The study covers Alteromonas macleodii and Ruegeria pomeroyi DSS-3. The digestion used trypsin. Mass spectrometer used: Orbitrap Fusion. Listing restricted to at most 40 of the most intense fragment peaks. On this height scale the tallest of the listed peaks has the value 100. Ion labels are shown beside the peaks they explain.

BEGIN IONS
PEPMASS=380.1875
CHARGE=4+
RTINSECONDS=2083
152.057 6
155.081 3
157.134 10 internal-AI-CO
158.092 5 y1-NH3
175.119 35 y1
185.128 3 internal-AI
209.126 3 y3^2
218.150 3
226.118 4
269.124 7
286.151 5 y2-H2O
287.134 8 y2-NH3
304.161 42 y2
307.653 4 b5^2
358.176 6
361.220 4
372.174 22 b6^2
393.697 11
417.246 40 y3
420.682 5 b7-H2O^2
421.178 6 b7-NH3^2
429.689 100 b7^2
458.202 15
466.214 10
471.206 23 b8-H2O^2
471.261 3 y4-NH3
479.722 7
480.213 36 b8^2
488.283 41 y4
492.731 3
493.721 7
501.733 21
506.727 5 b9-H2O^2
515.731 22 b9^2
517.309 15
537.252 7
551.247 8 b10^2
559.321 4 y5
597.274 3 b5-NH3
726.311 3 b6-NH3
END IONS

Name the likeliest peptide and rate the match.
DRREGEDTAAIER - very strong

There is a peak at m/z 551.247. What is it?
The m/z 551.247 peak is b10^2, meaning the first 10 residues (DRREGEDTAA), charge 2+.

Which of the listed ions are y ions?
y1, y2, y3, y4 and y5.

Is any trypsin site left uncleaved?
2 (after R2 and R3).